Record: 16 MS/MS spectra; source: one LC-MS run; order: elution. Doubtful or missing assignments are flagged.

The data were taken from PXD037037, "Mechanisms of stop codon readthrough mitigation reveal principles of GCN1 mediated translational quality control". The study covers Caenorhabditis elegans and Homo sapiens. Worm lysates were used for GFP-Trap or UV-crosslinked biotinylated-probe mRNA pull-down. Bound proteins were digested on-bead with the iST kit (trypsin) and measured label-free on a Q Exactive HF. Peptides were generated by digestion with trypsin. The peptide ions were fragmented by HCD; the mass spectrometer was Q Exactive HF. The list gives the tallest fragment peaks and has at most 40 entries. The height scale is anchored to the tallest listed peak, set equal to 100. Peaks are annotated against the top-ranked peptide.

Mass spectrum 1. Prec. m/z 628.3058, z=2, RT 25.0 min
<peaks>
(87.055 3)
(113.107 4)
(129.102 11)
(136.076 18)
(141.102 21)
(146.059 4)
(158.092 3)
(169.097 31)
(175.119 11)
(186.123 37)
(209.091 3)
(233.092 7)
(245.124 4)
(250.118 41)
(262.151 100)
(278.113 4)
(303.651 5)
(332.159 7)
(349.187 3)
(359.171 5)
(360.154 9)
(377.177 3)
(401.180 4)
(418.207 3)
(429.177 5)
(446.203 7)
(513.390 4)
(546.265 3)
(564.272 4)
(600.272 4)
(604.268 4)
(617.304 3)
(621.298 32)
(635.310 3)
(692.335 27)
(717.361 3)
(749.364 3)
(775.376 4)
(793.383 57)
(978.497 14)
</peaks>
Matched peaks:
y2 262.151
y7 793.383
a2 250.118
y5 621.298
AP internal 169.097
y6 692.335
AP-CO internal 141.102
Y immonium 136.076
y8 978.497
y1 175.119
y3-NH3 360.154
b3-NH3 446.203
y3-H2O 359.171
y7-H2O 775.376
b2 278.113
b4 564.272
y5-NH3 604.268
y2-NH3 245.124
YK(cam) internal 349.187
b5 635.310
b4-H2O 546.265
a1 87.055
y1-NH3 158.092
y3 377.177
b5-H2O 617.304
Candidate: NYK(cam)TAPFDSR
Match probability: 90%
Matched intensity: 80%
Cleavages seen: 7 of 9
Stretches of unproven order: N1-Y2, P6-F7

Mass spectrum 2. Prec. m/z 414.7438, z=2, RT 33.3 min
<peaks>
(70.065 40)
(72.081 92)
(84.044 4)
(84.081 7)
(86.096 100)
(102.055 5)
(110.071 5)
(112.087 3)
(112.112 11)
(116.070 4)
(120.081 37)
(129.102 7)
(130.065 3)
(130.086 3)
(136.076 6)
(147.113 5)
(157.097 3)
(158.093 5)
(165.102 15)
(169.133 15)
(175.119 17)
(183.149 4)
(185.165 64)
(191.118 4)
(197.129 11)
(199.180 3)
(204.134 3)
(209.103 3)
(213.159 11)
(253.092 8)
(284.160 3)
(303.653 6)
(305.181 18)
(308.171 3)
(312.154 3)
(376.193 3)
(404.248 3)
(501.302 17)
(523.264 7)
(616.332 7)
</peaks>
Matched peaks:
L/I immonium 86.096
V immonium 72.081
a2 185.165
P immonium 70.065
y3 305.181
y5 501.302
PV-CO internal 169.133
PV internal 197.129
b2 213.159
y1-H2O 129.102
K-NH3 immonium 84.081
y6 616.332
y1 147.113
y2 204.134
y1-NH3 130.086
y4 404.248
DPV internal 312.154
Candidate: VIDPVTGK
Match probability: 90%
Matched intensity: 71%
Cleavages seen: 6 of 7
Stretches of unproven order: V1-I2

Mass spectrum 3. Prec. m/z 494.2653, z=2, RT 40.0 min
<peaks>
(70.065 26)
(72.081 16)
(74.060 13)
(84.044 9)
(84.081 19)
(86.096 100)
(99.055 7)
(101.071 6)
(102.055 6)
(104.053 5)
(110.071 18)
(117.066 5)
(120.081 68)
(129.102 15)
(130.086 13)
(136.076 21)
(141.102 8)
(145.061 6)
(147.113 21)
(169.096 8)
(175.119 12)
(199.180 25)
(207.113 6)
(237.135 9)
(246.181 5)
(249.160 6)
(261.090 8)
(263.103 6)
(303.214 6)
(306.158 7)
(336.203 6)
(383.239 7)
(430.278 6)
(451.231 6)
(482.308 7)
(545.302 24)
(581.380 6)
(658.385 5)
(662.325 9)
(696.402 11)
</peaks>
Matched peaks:
F immonium 120.081
y1 147.113
K-NH3 immonium 84.081
H immonium 110.071
V immonium 72.081
y1-H2O 129.102
y1-NH3 130.086
y6 696.402
y4 482.308
y3 383.239
DVVH internal 451.231
y5 581.380
b2 145.061
VVH internal 336.203
y2 246.181
a2 117.066
Candidate: GSFDVVHVK
Match probability: 99%
Matched intensity: 41%
Cleavages seen: 7 of 8
Stretches of unproven order: G1-S2

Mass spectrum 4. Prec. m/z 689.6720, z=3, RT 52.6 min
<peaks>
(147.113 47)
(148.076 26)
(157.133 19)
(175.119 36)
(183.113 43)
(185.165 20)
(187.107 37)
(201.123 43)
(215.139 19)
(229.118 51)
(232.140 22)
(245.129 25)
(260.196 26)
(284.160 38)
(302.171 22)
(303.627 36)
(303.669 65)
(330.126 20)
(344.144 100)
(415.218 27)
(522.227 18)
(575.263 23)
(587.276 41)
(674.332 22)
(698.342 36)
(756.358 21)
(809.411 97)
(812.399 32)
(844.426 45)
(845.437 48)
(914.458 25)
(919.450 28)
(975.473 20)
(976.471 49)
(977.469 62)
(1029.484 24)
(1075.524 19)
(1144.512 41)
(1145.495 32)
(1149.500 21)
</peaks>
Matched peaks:
b3 344.144
y7 809.411
b2 229.118
y1 147.113
a2 201.123
y12++ 698.342
y14++ 812.399
y16++ 919.450
VIDS internal 415.218
y2 260.196
b8 914.458
DDV internal 330.126
Candidate: IDDVIDSRVEDPEEGHLK at M+1
Match probability: 90%
Matched intensity: 37%
Cleavages seen: 8 of 17
Stretches of unproven order: I1-D2, I5-D6, S7-R8, V9-D11, P12-H16

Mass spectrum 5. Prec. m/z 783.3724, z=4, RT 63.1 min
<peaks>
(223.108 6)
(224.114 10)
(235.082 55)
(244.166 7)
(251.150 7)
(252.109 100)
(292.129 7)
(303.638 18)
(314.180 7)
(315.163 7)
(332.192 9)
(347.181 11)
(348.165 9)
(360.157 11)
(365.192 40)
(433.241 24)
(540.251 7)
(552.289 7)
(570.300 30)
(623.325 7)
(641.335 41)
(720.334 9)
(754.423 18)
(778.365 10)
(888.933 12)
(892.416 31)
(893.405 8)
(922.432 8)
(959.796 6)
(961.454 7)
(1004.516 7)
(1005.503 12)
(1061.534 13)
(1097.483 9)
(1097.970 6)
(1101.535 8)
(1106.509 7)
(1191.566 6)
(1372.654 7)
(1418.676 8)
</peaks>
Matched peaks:
y6 641.335
LHN internal 365.192
y5 570.300
y4 433.241
y7 754.423
y10 1061.534
y14++ 778.365
y3 332.192
y13 1418.676
y9 1004.516
b5-H2O 540.251
y3-H2O 314.180
y3-NH3 315.163
y5-H2O 552.289
b2 251.150
y6-H2O 623.325
Candidate: HLGSYEC(cam)KLC(cam)LTLHNNEGSYLAHTQGK
Match probability: 90%
Matched intensity: 40%
Cleavages seen: 10 of 26
Stretches of unproven order: H1-L2, G3-L13, N15-E17, S19-Y20, Q25-K27

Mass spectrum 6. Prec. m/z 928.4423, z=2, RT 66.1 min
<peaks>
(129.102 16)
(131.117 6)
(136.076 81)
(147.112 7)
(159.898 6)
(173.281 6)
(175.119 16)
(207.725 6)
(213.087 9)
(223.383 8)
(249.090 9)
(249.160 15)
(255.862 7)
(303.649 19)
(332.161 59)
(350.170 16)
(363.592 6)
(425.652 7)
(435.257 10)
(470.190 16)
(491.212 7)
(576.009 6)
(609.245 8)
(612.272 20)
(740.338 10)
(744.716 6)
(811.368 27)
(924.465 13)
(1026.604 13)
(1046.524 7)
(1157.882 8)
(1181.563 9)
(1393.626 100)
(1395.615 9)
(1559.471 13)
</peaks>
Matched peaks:
y13 1393.626
Y immonium 136.076
b3-H2O 332.161
y8 811.368
y6 612.272
PDEQ internal 470.190
b3 350.170
y1 175.119
y9 924.465
y7 740.338
y11 1181.563
PD internal 213.087
Candidate: VSYIPDEQIAQGPEN(-nh3)GR
Match probability: 70%
Not ruled out: something else [30%]

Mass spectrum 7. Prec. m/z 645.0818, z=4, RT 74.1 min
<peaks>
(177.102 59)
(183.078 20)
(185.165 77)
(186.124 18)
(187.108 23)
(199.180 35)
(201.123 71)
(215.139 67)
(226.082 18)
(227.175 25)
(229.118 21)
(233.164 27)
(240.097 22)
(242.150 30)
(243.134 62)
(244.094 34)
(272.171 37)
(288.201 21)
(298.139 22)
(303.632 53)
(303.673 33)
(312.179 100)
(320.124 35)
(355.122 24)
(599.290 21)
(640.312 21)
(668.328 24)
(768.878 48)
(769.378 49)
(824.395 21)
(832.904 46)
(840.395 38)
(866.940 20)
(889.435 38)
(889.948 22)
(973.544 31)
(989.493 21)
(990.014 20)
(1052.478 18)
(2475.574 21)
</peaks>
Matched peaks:
y2 312.179
a2 215.139
b2 243.134
y14++ 13C 769.378
y14++ 768.878
y15++ 832.904
y16++ 889.435
y8 840.395
b6-H2O 668.328
y15-NH3++ 824.395
y18++ 989.493
y6 640.312
y10 1052.478
Candidate: LEQDLSIIQSIQRPDAEGAAEHR at M+1
Match probability: 90%
Matched intensity: 40%
Cleavages seen: 9 of 22
Stretches of unproven order: L1-E2, Q3-L5, S6-I7, S10-R13, P14-D15, A16-E17, G18-E21, H22-R23

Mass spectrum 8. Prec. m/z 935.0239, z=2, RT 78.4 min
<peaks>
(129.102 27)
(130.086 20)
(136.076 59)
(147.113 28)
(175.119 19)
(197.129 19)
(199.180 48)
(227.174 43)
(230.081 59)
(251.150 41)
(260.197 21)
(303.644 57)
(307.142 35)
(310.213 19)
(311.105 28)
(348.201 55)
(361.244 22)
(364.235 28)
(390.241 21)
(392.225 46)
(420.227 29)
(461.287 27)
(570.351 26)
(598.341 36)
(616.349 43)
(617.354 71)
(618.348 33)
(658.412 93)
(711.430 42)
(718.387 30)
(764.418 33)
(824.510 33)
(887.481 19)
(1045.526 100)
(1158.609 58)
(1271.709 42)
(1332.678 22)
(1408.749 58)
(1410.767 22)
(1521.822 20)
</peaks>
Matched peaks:
y9 1045.526
y12 1408.749
y10 1158.609
b3 348.201
y11 1271.709
b6 711.430
b5 598.341
b7 824.510
y6 718.387
LHL internal 364.235
b4 461.287
a5 570.351
y13 1521.822
y1 175.119
Candidate: PLHLHIIPTEPFPTTR
Match probability: 90%
Matched intensity: 37%
Cleavages seen: 7 of 15
Stretches of unproven order: P1-H3, P8-E10, P11-T15

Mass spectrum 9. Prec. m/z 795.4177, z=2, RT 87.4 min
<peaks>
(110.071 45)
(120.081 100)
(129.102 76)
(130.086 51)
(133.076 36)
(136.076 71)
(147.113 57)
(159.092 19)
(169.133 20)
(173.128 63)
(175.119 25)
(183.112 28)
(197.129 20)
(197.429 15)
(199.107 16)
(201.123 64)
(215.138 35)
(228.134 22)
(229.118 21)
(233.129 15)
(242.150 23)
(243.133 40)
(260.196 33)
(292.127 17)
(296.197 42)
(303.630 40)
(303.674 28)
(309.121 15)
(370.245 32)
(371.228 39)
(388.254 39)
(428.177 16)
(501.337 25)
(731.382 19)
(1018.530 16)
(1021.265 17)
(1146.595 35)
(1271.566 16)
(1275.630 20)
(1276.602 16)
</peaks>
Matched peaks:
y1-H2O 129.102
b2 201.123
a2 173.128
y1 147.113
y1-NH3 130.086
b3-H2O 296.197
y3 388.254
y3-NH3 371.228
y2 260.196
y3-H2O 370.245
b2-H2O 183.112
y4 501.337
y10 1275.630
Candidate: LSLEEENC(cam)LIQLK at M+1
Match probability: 99%
Matched intensity: 43%
Cleavages seen: 6 of 12
Stretches of unproven order: L1-S2, E4-L9

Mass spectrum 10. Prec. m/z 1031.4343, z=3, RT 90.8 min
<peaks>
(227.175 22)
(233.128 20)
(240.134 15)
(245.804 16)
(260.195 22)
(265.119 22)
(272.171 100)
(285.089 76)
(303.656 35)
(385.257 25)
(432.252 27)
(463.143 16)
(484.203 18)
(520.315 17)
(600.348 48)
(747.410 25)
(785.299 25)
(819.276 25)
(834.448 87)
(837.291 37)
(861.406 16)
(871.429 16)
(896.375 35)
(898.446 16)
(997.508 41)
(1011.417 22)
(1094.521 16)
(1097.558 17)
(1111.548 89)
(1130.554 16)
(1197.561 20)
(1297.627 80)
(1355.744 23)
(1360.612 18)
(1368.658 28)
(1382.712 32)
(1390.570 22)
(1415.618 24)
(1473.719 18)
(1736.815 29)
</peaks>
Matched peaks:
y2 272.171
y9 1111.548
y7 834.448
y10 1297.627
y5 600.348
y8 997.508
b8 837.291
y11 1368.658
y6 747.410
b8-H2O 819.276
y3 385.257
PAAED internal 484.203
y9-NH3 1094.521
b4 463.143
PAA internal 240.134
Candidate: AM(ox)EDTSGEPAAEDEGDTAWNYSFSQLPR at M+2
Match probability: 90%
Matched intensity: 52%
Cleavages seen: 11 of 27
Stretches of unproven order: A1-D4, T5-E8, P9-T17, S24-Q25, P27-R28

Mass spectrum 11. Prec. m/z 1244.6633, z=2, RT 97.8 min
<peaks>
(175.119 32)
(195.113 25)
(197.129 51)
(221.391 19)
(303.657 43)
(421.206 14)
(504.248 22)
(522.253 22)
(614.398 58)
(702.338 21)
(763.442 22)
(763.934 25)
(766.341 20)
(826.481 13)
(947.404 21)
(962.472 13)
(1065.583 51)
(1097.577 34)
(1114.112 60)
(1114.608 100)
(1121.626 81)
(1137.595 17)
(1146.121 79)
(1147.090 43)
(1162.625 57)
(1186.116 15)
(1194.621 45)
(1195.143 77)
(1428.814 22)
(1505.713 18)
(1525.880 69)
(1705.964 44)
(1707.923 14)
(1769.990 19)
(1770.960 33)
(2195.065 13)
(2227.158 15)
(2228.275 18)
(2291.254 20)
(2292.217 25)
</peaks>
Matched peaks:
y21-CH4SO++ 13C 1114.608
y10 1121.626
y21++ 1146.121
y14 1525.880
y21-CH4SO++ 1114.112
y5 614.398
y20-CH4SO++ 1065.583
b2 197.129
y22++ 1194.621
y16-CH4SO 1705.964
y20++ 1097.577
y1 175.119
PP internal 195.113
y14++ 763.442
PPPET internal 522.253
y13 1428.814
y21 2291.254
y16 1769.990
y21-NH3++ 1137.595
y22-NH3++ 1186.116
PPPE internal 421.206
b9 962.472
y7 826.481
Candidate: VPPPPETPM(ox)PPPLPPTPDQVIVR at M+1
Match probability: 90%
Matched intensity: 65%
Cleavages seen: 10 of 22
Stretches of unproven order: P4-T7, P8-M9, P11-L13, P14-T16, P17-D18, Q19-V22

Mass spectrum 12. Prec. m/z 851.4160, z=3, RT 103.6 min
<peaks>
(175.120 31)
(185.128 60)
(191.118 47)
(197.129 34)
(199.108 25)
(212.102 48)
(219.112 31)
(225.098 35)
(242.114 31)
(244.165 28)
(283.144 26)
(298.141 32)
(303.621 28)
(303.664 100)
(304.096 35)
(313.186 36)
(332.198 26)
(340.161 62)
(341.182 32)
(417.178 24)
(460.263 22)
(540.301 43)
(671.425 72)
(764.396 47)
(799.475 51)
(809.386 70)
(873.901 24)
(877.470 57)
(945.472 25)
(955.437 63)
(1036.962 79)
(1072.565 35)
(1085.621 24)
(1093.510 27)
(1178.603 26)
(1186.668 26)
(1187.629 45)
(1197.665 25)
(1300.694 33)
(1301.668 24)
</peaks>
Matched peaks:
y6 671.425
b2 185.128
y7 799.475
y10 1072.565
y12 1300.694
b3 332.198
y17++ 945.472
Candidate: LAFAEEVM(ox)DDILDSADQPLTGRK at M+2
Match probability: 90%
Matched intensity: 19%
Cleavages seen: 7 of 22
Stretches of unproven order: L1-A2, A4-E6, V7-I11, L12-D13, S14-D16, P18-K23

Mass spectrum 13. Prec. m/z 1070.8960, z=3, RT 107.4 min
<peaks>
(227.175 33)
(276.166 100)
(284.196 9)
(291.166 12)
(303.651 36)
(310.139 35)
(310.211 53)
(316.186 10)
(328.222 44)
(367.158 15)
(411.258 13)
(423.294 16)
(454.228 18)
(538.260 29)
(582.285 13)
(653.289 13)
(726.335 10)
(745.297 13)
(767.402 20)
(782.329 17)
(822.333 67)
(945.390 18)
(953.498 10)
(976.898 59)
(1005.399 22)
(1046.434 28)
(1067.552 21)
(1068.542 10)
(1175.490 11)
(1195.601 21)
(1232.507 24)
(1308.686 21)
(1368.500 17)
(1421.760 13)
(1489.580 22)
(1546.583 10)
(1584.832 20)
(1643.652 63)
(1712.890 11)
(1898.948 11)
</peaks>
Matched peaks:
b3-H2O 310.211
b3 328.222
b2 227.175
y4 454.228
b4-H2O 423.294
y5 582.285
y3 291.166
y16 1898.948
TIT internal 316.186
Candidate: IITITGTQDQIQNAQYLLQNSVK(cm)QYSGK
Match probability: 35%
Not ruled out: something else [65%]

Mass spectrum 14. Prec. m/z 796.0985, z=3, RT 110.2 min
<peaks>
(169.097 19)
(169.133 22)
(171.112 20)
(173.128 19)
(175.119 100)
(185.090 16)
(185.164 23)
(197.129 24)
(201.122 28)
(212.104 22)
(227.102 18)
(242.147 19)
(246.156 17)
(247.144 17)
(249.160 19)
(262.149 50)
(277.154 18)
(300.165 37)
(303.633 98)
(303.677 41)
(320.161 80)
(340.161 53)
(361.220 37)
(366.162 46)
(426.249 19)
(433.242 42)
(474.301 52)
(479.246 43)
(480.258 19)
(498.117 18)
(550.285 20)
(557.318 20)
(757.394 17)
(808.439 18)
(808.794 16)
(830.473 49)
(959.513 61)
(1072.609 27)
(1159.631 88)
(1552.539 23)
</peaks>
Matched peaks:
y1 175.119
y10 1159.631
b3 320.161
y8 959.513
PNQ internal 340.161
y4 474.301
y2 262.149
y7 830.473
b4 433.242
y3 361.220
IS internal 201.122
y9 1072.609
NP internal 212.104
YL-CO internal 249.160
IS-CO internal 173.128
y8++ 480.258
YL internal 277.154
b7-NH3 757.394
Candidate: GVYLINNPNQISLEENILVSR at M+1
Match probability: 95%
Matched intensity: 57%
Cleavages seen: 10 of 20
Stretches of unproven order: G1-Y3, I5-I11, E15-I17

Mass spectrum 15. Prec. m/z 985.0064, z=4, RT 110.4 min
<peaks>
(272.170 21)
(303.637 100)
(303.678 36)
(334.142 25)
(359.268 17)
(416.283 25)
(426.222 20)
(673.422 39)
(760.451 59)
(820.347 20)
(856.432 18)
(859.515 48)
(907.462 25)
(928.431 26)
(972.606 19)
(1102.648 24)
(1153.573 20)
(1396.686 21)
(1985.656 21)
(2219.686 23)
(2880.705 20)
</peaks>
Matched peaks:
y8 760.451
y9 859.515
y7 673.422
b8 928.431
y4 416.283
y10 972.606
y3 359.268
Candidate: ANSHFIEEQQAQQQLIVEQQDEQLELVSGSIGVLK at M+1
Match probability: 55%
Not ruled out: something else [45%]

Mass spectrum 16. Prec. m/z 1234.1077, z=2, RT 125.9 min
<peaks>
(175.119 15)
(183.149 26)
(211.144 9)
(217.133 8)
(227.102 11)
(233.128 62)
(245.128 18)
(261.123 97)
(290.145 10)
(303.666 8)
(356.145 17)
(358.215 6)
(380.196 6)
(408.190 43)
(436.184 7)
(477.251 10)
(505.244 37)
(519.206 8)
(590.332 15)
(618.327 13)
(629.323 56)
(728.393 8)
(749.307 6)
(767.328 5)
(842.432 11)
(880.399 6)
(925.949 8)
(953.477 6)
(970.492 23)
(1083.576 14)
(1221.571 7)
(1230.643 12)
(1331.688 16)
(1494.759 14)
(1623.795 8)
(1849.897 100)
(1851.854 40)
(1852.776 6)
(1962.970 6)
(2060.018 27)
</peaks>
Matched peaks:
y15 1849.897
b2 261.123
a2 233.128
y5 629.323
b3 408.190
b4 505.244
y17 2060.018
PI-CO internal 183.149
y8 970.492
FP internal 245.128
PEE internal 356.145
y11 1331.688
y1 175.119
a5 590.332
y9 1083.576
y12 1494.759
b5 618.327
y10 1230.643
PE internal 227.102
y7 842.432
y2 290.145
a4 477.251
PI internal 211.144
y13 1623.795
y6 728.393
PEEY internal 519.206
FP-CO internal 217.133
a3 380.196
y16 1962.970
PEEYTF internal 767.328
Candidate: PYFPIPEEYTFIQNVPLEDR
Match probability: 99%
Matched intensity: 88%
Cleavages seen: 15 of 19
Stretches of unproven order: P1-Y2, P6-E7, P16-E18